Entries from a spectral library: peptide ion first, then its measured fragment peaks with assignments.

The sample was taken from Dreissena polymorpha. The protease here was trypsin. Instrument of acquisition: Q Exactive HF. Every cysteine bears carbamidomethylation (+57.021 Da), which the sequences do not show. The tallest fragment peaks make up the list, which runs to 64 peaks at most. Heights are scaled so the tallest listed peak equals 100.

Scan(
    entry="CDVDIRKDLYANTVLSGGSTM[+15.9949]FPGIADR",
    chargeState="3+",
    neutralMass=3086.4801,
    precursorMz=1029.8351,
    ms2=[
    (216.098, 8, "int. NT"),
    (252.134, 9),
    (276.065, 41, "b2"),
    (347.139, 8, "a3"),
    (361.183, 18, "y3"),
    (375.134, 21, "b3"),
    (380.155, 26),
    (490.160, 32, "b4"),
    (628.341, 95, "y6"),
    (651.346, 21),
    (732.362, 9, "b12^2"),
    (732.856, 9),
    (759.351, 8, "b6"),
    (769.380, 8),
    (773.871, 19, "b13-H2O^2"),
    (774.377, 30, "b13-NH3^2"),
    (775.411, 30, "y7"),
    (789.418, 26),
    (809.397, 9),
    (809.903, 15),
    (810.399, 23),
    (818.402, 17),
    (823.399, 9, "b14-H2O^2"),
    (823.905, 16, "b14-NH3^2"),
    (830.412, 8),
    (837.428, 34),
    (858.443, 15, "y8-CH4SO"),
    (899.411, 17),
    (936.488, 21),
    (959.493, 16, "y9-CH4SO"),
    (1002.465, 16, "b8"),
    (1007.534, 16),
    (1023.489, 15, "y9"),
    (1041.461, 26),
    (1103.546, 25, "y11-CH4SO"),
    (1110.525, 17, "y10"),
    (1115.542, 22, "b9"),
    (1136.569, 18),
    (1150.592, 8),
    (1154.547, 20),
    (1160.565, 54, "y12-CH4SO"),
    (1167.551, 32, "y11"),
    (1172.563, 18),
    (1224.563, 60, "y12"),
    (1225.582, 32),
    (1229.605, 8),
    (1247.595, 83, "y13-CH4SO"),
    (1250.594, 9),
    (1269.573, 30),
    (1278.624, 16, "b10"),
    (1289.661, 17),
    (1311.601, 100, "y13"),
    (1349.662, 18, "b11"),
    (1350.631, 16),
    (1360.686, 60, "y14-CH4SO"),
    (1368.657, 16),
    (1369.633, 8),
    (1424.677, 68, "y14"),
    (1426.678, 22),
    (1459.751, 16, "y15-CH4SO"),
    (1463.736, 11),
    (1524.753, 17),
    (1528.670, 25),
    (1797.818, 15)
]
)
Assignment confidence: 99%

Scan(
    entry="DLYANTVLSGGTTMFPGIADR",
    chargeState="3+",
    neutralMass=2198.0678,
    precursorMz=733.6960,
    ms2=[
    (155.082, 7, "int. PG"),
    (173.128, 5),
    (175.119, 30, "y1"),
    (185.092, 3),
    (185.165, 4),
    (198.087, 5, "int. NT-H2O"),
    (199.181, 3),
    (201.123, 55, "a2"),
    (205.101, 4, "int. TM-CO"),
    (207.112, 4, "int. YA-CO"),
    (213.002, 4),
    (213.026, 2),
    (216.098, 6, "int. NT"),
    (229.119, 21, "b2"),
    (233.095, 4, "int. TM"),
    (235.107, 6, "int. YA"),
    (268.165, 3, "int. PGI"),
    (269.125, 5, "int. ANT-H2O"),
    (285.119, 4),
    (287.136, 6, "int. ANT"),
    (290.146, 2, "y2"),
    (297.156, 4),
    (314.674, 22, "y6^2"),
    (315.170, 9),
    (339.202, 4, "int. PGIA"),
    (347.160, 4),
    (349.150, 4, "int. YAN"),
    (361.182, 9, "y3"),
    (368.194, 4),
    (388.207, 4, "y7^2"),
    (392.183, 13, "b3"),
    (429.143, 2),
    (432.189, 3),
    (463.221, 6, "b4"),
    (474.267, 4, "y4"),
    (531.290, 21, "y5"),
    (568.307, 3),
    (610.329, 3, "y6-H2O"),
    (611.320, 6, "y6-NH3"),
    (628.342, 100, "y6"),
    (645.327, 3),
    (660.301, 5, "b6-H2O"),
    (661.293, 3, "b6-NH3"),
    (678.305, 5, "b6"),
    (731.383, 4),
    (758.393, 4, "y7-NH3"),
    (759.365, 6, "b7-H2O"),
    (761.352, 4),
    (775.411, 43, "y7"),
    (777.403, 4),
    (873.444, 5, "b8-NH3"),
    (874.433, 2),
    (906.451, 21, "y8"),
    (908.447, 3),
    (1007.496, 12, "y9"),
    (1108.534, 3, "y10"),
    (1165.564, 3, "y11"),
    (1204.577, 3, "y12-H2O"),
    (1222.579, 6, "y12"),
    (1291.600, 6, "y13-H2O"),
    (1309.619, 9, "y13"),
    (1404.693, 5, "y14-H2O"),
    (1422.694, 5, "y14"),
    (1423.716, 3)
]
)
Assignment confidence: 99%